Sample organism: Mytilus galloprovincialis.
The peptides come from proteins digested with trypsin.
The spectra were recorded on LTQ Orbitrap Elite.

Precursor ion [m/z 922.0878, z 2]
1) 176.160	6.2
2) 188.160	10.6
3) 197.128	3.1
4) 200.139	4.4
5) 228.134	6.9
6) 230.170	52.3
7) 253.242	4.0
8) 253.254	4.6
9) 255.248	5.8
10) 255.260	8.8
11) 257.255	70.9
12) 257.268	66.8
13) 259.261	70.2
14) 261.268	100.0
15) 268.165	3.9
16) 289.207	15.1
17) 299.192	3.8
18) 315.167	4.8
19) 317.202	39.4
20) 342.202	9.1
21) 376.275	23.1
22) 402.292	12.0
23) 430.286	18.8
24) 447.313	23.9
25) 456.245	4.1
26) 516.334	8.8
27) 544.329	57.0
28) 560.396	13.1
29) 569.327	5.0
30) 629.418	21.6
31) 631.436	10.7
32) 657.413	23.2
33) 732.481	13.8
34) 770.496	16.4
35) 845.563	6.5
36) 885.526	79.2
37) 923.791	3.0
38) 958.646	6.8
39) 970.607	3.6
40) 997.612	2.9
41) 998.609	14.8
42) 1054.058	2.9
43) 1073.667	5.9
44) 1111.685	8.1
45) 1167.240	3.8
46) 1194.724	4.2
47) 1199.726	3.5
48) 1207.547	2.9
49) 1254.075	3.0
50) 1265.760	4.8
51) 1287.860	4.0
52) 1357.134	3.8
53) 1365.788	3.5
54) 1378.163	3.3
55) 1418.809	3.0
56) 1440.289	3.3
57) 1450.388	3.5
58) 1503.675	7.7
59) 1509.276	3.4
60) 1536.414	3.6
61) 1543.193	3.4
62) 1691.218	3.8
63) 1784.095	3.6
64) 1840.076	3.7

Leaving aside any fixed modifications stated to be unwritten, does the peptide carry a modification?
Reportable modification: yes; a TMT 6/10/11-plex tag on the N-terminus and a TMT 6/10/11-plex tag on K13.

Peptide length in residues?
A total of 13 residues.

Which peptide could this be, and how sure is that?
(tmt)-SINILDILTALAK(tmt)
Estimated probability: 0.90

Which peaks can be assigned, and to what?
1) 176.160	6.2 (none)
2) 188.160	10.6 (none)
3) 197.128	3.1 (none)
4) 200.139	4.4 (internal IN-CO)
5) 228.134	6.9 (internal IN)
6) 230.170	52.3 (whole tag)
7) 253.242	4.0 (none)
8) 253.254	4.6 (none)
9) 255.248	5.8 (none)
10) 255.260	8.8 (none)
11) 257.255	70.9 (none)
12) 257.268	66.8 (none)
13) 259.261	70.2 (none)
14) 261.268	100.0 (none)
15) 268.165	3.9 (none)
16) 289.207	15.1 (a1)
17) 299.192	3.8 (none)
18) 315.167	4.8 (none)
19) 317.202	39.4 (b1)
20) 342.202	9.1 (internal ILD)
21) 376.275	23.1 (y1)
22) 402.292	12.0 (a2)
23) 430.286	18.8 (b2)
24) 447.313	23.9 (y2)
25) 456.245	4.1 (internal NILD)
26) 516.334	8.8 (a3)
27) 544.329	57.0 (b3)
28) 560.396	13.1 (y3)
29) 569.327	5.0 (none)
30) 629.418	21.6 (a4)
31) 631.436	10.7 (y4)
32) 657.413	23.2 (b4)
33) 732.481	13.8 (y5)
34) 770.496	16.4 (b5)
35) 845.563	6.5 (y6)
36) 885.526	79.2 (b6)
37) 923.791	3.0 (none)
38) 958.646	6.8 (y7)
39) 970.607	3.6 (a7)
40) 997.612	2.9 (none)
41) 998.609	14.8 (b7)
42) 1054.058	2.9 (none)
43) 1073.667	5.9 (y8)
44) 1111.685	8.1 (b8)
45) 1167.240	3.8 (none)
46) 1194.724	4.2 (b9-H2O)
47) 1199.726	3.5 (none)
48) 1207.547	2.9 (none)
49) 1254.075	3.0 (none)
50) 1265.760	4.8 (b10-H2O)
51) 1287.860	4.0 (none)
52) 1357.134	3.8 (none)
53) 1365.788	3.5 (none)
54) 1378.163	3.3 (none)
55) 1418.809	3.0 (none)
56) 1440.289	3.3 (none)
57) 1450.388	3.5 (none)
58) 1503.675	7.7 (none)
59) 1509.276	3.4 (none)
60) 1536.414	3.6 (none)
61) 1543.193	3.4 (none)
62) 1691.218	3.8 (none)
63) 1784.095	3.6 (none)
64) 1840.076	3.7 (none)

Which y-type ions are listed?
y1, y2, y3, y4, y5, y6, y7 and y8.